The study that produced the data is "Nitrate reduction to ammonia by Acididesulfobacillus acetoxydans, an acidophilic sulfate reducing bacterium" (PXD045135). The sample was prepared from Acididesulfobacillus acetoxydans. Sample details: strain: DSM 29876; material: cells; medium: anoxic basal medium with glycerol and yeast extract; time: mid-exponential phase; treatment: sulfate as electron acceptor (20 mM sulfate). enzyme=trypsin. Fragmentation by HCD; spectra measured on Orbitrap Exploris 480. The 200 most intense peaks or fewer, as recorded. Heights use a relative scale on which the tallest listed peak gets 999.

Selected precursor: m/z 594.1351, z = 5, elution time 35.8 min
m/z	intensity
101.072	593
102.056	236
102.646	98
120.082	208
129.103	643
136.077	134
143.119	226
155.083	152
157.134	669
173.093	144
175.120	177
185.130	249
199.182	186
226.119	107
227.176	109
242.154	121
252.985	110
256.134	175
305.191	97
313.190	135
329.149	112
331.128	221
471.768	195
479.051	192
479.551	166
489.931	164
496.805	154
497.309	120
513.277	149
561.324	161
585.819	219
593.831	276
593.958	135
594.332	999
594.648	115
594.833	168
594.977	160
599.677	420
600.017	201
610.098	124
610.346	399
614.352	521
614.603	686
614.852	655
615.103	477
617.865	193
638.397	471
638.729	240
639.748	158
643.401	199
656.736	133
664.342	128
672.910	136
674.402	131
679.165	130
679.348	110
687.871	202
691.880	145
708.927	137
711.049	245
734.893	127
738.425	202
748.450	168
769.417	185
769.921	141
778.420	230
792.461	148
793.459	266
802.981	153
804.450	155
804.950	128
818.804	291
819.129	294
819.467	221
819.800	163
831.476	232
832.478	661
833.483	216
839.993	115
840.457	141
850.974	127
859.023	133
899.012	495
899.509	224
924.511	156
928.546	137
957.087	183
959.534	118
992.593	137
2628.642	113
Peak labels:
175.120: y1
793.459: y6
992.593: y8
496.805: y8^2+
561.324: y9^2+
617.865: y10^2+
674.402: y11^2+
738.425: y12^2+
859.023: y14^2+
957.087: y16^2+
638.397: y16^3+
818.804: y21^3+
185.130: b2
313.190: b3
513.277: b5
157.134: a2
329.149: int. QAE
331.128: int. DTN
101.072: immonium Q
102.056: immonium E
136.077: immonium Y
497.309: y8^2+ isotope
638.729: y16^3+ isotope
Best hit: ALQAEPDTNNPVLKQILEAKDYLVKR
Confidence: fairly confident, 90%
Chemical formula: C132H220N36O41
Error: +5.2 ppm
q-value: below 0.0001
From protein: Pyruvate:ferredoxin oxidoreductase (DEACI_1074, A0A8S0WWS8)
Residues: 935-960
Precursor neutral mass: 2965.639 Da
Residues whose order the peaks leave open: A1-L2, A4-E5, P6-N10, P11-V12, L13-K14, A19-K20, D21-K25